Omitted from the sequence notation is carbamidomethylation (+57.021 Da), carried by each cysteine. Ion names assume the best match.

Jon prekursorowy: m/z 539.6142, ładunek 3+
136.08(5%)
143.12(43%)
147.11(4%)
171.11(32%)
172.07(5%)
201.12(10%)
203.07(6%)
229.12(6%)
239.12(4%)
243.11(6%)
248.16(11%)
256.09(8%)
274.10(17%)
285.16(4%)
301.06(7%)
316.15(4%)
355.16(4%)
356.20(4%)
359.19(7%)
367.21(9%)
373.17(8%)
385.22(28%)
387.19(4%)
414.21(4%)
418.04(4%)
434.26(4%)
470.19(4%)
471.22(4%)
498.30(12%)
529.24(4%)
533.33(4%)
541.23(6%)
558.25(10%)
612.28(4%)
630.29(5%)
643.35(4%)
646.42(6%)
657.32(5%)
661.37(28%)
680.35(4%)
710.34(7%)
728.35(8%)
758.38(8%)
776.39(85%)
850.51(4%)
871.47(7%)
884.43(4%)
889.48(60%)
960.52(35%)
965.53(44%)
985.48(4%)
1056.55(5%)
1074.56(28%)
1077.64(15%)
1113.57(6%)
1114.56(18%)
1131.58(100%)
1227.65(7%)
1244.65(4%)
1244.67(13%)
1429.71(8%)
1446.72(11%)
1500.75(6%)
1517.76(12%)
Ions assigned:
136.08 → Y immonium
143.12 → a2
147.11 → y1
171.11 → b2
172.07 → int(GN)
201.12 → int(DI-CO)
203.07 → int(SD)
229.12 → int(DI)
239.12 → int(HT)
243.11 → int(GNA)
248.16 → y2
256.09 → int(ASD-H2O)
274.10 → int(ASD)
285.16 → int(IGN)
316.15 → int(SDI)
355.16 → b4-H2O
356.20 → int(IGNA)
367.21 → y3-H2O
373.17 → b4
385.22 → y3
498.30 → y4
529.24 → int(DYLH)
643.35 → y5-H2O
657.32 → b7
661.37 → y5
680.35 → y12²⁺
710.34 → b8-H2O
728.35 → b8
758.38 → y6-H2O
776.39 → y6
871.47 → y7-H2O
889.48 → y7
960.52 → y8
1056.55 → y9-H2O
1074.56 → y9
1113.57 → y10-H2O
1114.56 → y10-NH3
1131.58 → y10
1227.65 → y11-NH3
1244.67 → y11
1429.71 → y13-NH3
1446.72 → y13
1517.76 → y14
Leading candidate: VASDIGNALDYLHTK (prob. 0.99)
Calculated monoisotopic mass: 1615.8206 Da
Precursor error: +0.1 ppm
Matched intensity: 82%
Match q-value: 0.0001
Protein match: Lymphokine-activated killer T-cell-originated protein kinase (LOC113508814, A0A7E5X5J1)
Location: 134-148
Species: Trichoplusia ni
Observed mass: 1615.821 Da
Order not fixed by the main ion series: none

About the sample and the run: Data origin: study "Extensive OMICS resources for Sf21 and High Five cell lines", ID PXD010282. Species in the dataset: Spodoptera frugiperda and Trichoplusia ni. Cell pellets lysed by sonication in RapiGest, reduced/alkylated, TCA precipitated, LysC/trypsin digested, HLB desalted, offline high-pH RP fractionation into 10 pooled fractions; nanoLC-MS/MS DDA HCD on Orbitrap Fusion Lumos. Recorded for this sample: strain: High Five; material: cells; extract: tryptic peptides, high pH reversed-phase prefractionated; method: MaxQuant Andromeda peak list, HCD FTMS. The protease used was trypsin. The peak lists were processed by MaxQuant, which moves fragments of known charge to their 1+ m/z.